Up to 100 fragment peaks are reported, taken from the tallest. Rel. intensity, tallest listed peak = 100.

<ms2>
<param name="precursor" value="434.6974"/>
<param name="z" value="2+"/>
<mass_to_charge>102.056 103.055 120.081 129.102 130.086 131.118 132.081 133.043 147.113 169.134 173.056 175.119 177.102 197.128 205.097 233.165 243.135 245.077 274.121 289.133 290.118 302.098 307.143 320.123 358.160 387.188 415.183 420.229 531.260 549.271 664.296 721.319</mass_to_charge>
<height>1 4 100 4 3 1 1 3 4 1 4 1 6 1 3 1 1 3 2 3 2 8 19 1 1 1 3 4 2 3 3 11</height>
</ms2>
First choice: FGDELC(+57.02)K
Confidence: 0.99
Molecular formula: C37H57N9O13S; Mass error: +0.7 ppm; Bonds covered: 6 of 6; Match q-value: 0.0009; Source protein: Albumin (ALB, P02769); Organism: Bos taurus; Cleavage: one end was not made by the enzyme
Labelled peaks:
102.06: immonium E
120.08: immonium F
129.10: y1-H2O
130.09: y1-NH3
133.04: immonium C(cam)
147.11: y1
173.06: internal GD
177.10: a2
205.10: b2
243.14: internal EL
245.08: internal DE
274.12: internal LC(+57.02)
289.13: y2-H2O
290.12: y2-NH3
302.10: internal GDE
307.14: y2
320.12: b3
358.16: internal DEL
415.18: internal GDEL
420.23: y3
531.26: y4-H2O
549.27: y4
664.30: y5
721.32: y6

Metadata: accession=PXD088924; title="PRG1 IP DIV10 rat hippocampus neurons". Taxonomy: Rattus norvegicus. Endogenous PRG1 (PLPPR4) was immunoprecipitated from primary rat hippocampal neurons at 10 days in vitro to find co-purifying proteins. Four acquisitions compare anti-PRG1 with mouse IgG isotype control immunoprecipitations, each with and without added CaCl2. The sample: material: primary hippocampal neurons, immunoprecipitate; time: 10 days in vitro. Proteins were subjected to digestion with trypsin. Analysis was carried out on Q Exactive HF-X. Where isotope peaks gave a fragment's charge, it was converted to its singly charged m/z.